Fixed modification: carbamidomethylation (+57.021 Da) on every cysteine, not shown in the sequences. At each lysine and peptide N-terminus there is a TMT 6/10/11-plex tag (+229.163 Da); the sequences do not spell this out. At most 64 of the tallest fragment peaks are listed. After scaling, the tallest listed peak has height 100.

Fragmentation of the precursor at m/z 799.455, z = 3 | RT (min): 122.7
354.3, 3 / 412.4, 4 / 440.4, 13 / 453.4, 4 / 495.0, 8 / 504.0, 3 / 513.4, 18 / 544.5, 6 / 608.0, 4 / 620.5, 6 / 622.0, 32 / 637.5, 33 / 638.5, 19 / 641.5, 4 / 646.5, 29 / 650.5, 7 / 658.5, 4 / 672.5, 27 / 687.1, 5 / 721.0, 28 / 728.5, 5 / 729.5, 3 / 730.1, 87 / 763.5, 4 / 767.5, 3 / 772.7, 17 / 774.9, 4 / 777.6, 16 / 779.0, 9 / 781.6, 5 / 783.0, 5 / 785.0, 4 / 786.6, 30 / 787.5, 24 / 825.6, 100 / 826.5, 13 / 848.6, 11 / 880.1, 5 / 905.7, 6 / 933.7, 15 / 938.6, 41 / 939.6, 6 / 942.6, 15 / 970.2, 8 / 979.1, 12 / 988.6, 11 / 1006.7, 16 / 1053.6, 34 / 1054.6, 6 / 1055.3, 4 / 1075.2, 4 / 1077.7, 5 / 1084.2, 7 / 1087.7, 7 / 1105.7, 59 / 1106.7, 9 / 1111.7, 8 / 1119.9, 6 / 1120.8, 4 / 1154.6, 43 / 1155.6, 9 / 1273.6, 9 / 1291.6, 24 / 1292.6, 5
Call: PLPTPIGTVHTDLPSQPQLR
Probability: 0.99
Bond coverage: 15 of 19 | Protein match: Casein kinase I isoform gamma-2 (CSNK1G2, P78368) | Stretches of unproven order: P1-L2, P3-T4, P5-I6, P17-Q18
Explained peaks: 412.4 is a2, 440.4 is b2, 513.4 is y4, 620.5 is b4-H2O, 622.0 is b10 2+, 637.5 is y11-H2O 2+, 641.5 is y5, 646.5 is y11 2+, 672.5 is b11 2+, 721.0 is b12-H2O 2+, 728.5 is y6, 729.5 is y6 13C, 730.1 is b12 2+, 774.9 is y14 2+, 777.6 is b13-H2O 2+, 786.6 is b13 2+, 825.6 is y7, 826.5 is y7 13C, 848.6 is b6, 880.1 is y16 2+, 905.7 is b7, 933.7 is b16-H2O 2+, 938.6 is y8, 939.6 is y8 13C, 942.6 is b16 2+, 979.1 is y18 2+, 988.6 is b8-H2O, 1006.7 is b8, 1053.6 is y9, 1054.6 is y9 13C, 1055.3 is b18 2+, 1077.7 is a9, 1087.7 is b9-H2O, 1105.7 is b9, 1106.7 is b9 13C, 1111.7 is b19 2+, 1154.6 is y10, 1155.6 is y10 13C, 1291.6 is y11, 1292.6 is y11 13C

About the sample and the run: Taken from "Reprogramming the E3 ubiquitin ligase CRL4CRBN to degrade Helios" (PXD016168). Organism of origin: Homo sapiens. Recorded for this sample: run type: fraction series; strain: Jurkat; material: cells; health: T-cell acute lymphoblastic leukemia cell line; time: 4 hours; tmt channels: vehicle (DMSO) x3, ALV1 1 µM, ALV2 1 µM; fraction: 6. Digested with trypsin. MS/MS on Orbitrap Fusion Lumos, fragmentation by CID. Fragment tolerance: 0.5 m/z.